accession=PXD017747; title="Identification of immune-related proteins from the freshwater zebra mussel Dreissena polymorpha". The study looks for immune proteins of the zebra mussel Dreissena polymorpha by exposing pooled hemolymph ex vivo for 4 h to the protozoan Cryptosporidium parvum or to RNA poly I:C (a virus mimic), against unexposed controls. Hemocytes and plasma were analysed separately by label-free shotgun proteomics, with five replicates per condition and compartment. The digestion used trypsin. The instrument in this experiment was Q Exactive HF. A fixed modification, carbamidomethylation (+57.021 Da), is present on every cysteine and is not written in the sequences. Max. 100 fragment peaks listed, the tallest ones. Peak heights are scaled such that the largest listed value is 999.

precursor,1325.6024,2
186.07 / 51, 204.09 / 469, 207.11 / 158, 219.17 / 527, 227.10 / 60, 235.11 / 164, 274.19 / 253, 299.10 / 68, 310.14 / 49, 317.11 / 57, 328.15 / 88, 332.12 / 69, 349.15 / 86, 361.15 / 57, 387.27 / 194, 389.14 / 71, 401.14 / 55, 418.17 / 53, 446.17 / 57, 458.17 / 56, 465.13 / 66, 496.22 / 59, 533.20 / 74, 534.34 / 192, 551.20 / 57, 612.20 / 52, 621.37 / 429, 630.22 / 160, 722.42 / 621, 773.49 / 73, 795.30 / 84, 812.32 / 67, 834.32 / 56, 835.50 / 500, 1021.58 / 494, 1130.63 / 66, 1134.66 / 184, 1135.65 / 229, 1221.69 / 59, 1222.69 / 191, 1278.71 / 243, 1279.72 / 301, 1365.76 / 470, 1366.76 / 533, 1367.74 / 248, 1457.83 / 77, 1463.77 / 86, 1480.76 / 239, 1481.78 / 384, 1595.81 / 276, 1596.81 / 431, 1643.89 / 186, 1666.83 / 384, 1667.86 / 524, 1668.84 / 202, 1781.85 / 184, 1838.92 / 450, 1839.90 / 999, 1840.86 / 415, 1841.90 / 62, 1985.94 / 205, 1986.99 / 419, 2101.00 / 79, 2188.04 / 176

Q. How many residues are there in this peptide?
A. Residues: 25.

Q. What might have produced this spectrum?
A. GDGSFSNFGDADDSGSLWLTSFIVR
Certainty: 99%

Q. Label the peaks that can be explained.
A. 274.19 (y2), 387.27 (y3), 534.34 (y4), 621.37 (y5), 722.42 (y6), 835.50 (y7), 1021.58 (y8), 1134.66 (y9), 1221.69 (y10), 1278.71 (y11), 1365.76 (y12), 1480.76 (y13), 1595.81 (y14), 1666.83 (y15), 1781.85 (y16), 1838.92 (y17), 1985.94 (y18), 317.11 (b4), 551.20 (b6), 812.32 (b8), 1463.77 (y13-NH3), 299.10 (b4-H2O), 446.17 (b5-H2O), 533.20 (b6-H2O), 795.30 (b8-NH3), 207.11 (int(SF-CO)), 235.11 (int(SF)), 349.15 (int(FSN)), 496.22 (int(FSNF)), 1279.72 (y11 13C), 1366.76 (y12 13C), 1596.81 (y14 13C)

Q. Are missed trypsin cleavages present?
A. Zero missed sites.

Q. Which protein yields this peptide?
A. Uncharacterized protein (DPMN_108715, A0A9D4K9F4), residues 1043 to 1067.

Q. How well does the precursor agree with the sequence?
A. Theoretical m/z 1325.6064; mass error -3.0 ppm.

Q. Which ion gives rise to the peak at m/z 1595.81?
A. The peak at m/z 1595.81 is y14: the last 14 residues (DDSGSLWLTSFIVR), charge 1+.